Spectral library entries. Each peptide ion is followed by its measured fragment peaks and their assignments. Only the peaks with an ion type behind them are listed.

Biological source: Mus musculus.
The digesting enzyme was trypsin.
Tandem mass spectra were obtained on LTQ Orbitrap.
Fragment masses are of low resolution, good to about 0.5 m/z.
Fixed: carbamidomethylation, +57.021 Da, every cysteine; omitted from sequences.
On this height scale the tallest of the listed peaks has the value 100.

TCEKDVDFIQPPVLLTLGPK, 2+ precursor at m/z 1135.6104
(634.01 4) [b5]
(733.17 9) [b6]
(848.34 17) [b7]
(849.31 5) [b7 13C]
(1034.54 100) [y10]
(1090.36 5) [b9-H2O]
(1091.23 6) [b9-NH3]
(1145.64 12) [y11-NH3]
(1146.68 11) [y11-NH3 13C]
(1162.54 27) [y11]
(1163.62 15) [y11 13C]
(1219.39 10) [b10-NH3]
(1220.40 5) [b10-NH3 13C]
(1236.42 43) [b10]
(1237.42 17) [b10 13C]
(1275.65 15) [y12]
(1276.64 5) [y12 13C]
(1422.72 27) [y13]
(1537.90 11) [y14]
(1751.85 4) [y16]
(1969.94 3) [b17]
Certainty: confident, 99%